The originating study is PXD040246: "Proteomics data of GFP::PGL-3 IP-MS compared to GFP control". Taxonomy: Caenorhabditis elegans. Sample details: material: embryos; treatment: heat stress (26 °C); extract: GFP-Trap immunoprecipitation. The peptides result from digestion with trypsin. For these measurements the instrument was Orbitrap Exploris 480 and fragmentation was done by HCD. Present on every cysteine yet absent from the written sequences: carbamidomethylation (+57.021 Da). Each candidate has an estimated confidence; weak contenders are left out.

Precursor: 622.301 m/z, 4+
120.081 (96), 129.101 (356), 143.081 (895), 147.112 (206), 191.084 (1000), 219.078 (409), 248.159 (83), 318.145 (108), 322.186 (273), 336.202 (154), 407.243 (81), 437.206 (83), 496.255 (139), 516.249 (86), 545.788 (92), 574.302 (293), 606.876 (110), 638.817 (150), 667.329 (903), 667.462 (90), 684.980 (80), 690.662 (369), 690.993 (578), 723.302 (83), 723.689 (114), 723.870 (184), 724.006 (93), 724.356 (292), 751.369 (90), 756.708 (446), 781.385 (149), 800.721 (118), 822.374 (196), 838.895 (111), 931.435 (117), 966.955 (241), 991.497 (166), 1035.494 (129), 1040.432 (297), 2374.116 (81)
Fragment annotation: [(147.112, "y1+"), (991.497, "y9+"), (496.255, "y9++"), (545.788, "y10++"), (574.302, "y11++"), (638.817, "y12++"), (667.329, "y13++"), (723.870, "y14++"), (781.385, "y15++"), (838.895, "y16++"), (931.435, "y18++"), (966.955, "y19++"), (1035.494, "y20++"), (690.662, "y20+++"), (723.689, "y21+++"), (756.708, "y22+++"), (219.078, "b2+"), (318.145, "b3+"), (1040.432, "b10+"), (129.101, "y1-H2O+"), (191.084, "a2+"), (336.202, "int(VVH)"), (690.993, "y20+++ isotope")]
Top hit: SMVVHAGQDDLGEGVGDKAEESKK
Match confidence: 0.99
Modified residues: none; Molecular formula: C102H168N30O40S; Theoretical neutral mass: 2485.1755 Da; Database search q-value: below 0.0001; Protein: Superoxide dismutase [Cu-Zn] (sod-1, P34697); Residues: 138-161; Neutral mass: 2485.175 Da; Order not shown by the fragments: S1-M2, G7-Q8, G16-K23